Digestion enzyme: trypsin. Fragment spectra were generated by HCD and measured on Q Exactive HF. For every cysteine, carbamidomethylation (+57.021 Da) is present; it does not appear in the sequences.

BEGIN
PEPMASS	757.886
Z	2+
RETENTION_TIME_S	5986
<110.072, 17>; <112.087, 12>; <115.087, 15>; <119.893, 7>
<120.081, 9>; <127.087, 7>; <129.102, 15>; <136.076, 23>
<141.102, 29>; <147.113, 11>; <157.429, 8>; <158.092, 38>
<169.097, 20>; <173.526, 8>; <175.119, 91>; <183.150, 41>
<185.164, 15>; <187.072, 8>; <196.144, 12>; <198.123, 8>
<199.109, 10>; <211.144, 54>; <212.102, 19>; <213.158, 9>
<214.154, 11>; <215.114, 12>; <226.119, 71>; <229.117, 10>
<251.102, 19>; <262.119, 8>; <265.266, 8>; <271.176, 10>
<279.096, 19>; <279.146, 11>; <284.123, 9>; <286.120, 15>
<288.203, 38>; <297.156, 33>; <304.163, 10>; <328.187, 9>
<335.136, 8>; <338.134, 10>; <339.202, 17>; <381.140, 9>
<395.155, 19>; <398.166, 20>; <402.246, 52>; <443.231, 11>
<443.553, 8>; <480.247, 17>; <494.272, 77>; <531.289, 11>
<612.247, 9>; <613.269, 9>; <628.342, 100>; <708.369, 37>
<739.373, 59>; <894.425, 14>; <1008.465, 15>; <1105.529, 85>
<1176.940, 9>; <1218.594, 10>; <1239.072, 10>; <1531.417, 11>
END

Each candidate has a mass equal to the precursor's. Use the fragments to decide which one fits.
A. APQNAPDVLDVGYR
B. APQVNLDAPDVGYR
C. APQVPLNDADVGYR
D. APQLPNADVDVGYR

Chosen: D (APQLPNADVDVGYR). Ion types: b and y; matched: 5 for A, 5 for B, 5 for C and 8 for D.

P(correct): 99%
Ion assignments: 175.119 (y1), 1105.529 (y10), 494.272 (y4), 158.092 (y1-NH3), 708.369 (y6), 297.156 (b3), 141.102 (a2), 136.076 (imm Y), 169.097 (b2), 398.166 (PNAD internal), 339.202 (PQL internal), 1008.465 (y9), 894.425 (y8), 112.087 (imm R-NH3), 279.146 (b3-H2O)